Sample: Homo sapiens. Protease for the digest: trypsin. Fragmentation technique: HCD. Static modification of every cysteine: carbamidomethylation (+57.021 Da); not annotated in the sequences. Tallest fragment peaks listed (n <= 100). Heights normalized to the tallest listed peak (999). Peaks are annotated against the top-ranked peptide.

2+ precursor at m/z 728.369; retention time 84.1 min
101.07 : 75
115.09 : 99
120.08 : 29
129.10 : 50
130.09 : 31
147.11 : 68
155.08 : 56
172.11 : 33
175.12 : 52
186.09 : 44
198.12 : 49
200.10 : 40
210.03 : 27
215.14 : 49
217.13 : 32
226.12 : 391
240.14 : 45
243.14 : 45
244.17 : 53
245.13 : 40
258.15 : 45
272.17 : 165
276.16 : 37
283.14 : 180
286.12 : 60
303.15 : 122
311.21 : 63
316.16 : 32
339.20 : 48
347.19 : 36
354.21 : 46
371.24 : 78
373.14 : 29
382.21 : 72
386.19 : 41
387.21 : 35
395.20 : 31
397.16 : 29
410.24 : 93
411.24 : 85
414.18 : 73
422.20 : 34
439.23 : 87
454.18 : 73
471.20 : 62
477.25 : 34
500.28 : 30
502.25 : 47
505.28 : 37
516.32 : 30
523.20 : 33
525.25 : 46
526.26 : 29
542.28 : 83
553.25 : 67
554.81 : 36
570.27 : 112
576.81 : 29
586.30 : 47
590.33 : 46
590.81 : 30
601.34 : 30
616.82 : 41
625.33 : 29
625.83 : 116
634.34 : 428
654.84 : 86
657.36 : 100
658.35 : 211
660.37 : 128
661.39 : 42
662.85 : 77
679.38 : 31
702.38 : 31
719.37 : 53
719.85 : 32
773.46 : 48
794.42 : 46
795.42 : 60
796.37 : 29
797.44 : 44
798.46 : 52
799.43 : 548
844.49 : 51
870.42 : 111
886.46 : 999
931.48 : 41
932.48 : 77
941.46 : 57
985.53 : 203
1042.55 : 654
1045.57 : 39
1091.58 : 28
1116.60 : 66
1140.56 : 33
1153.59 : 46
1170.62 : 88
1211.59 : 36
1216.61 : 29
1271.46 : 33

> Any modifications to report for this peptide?
No, none to report.

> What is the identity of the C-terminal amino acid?
Arginine [R].

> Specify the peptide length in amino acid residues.
14 residues.

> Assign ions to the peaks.
y1: 175.12
y2: 272.17
y3: 371.24
y4: 500.28
y5: 601.34
y6: 702.38
y7: 799.43
y8: 886.46
y9: 985.53
y10: 1042.55
y11: 1170.62
y12^2: 634.34
y13^2: 662.85
b3: 286.12
b4: 414.18
b5: 471.20
b6: 570.27
y3-NH3: 354.21
y11-NH3: 1153.59
y11-H2O^2: 576.81
y12-H2O^2: 625.33
y12-NH3^2: 625.83
b4-NH3: 397.16
b5-NH3: 454.18
b6-NH3: 553.25
a4: 386.19
a6: 542.28
parent-NH3^2: 719.85
int. GP: 155.08
int. QG: 186.09
int. PQ-CO: 198.12
int. PQ: 226.12
int. GPQ: 283.14
imm(Q): 101.07

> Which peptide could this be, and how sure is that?
MGPQGVSPTTEVPR
P(correct): 99%
Probable co-eluting peptide: FPAAQAPDPSETPK (2+), giving y1 147.11, y2 244.17, b2 245.13, b3 316.16, b4 387.21, b6 586.30, y8 870.42, y9 941.46, y11 1140.56, y12 1211.59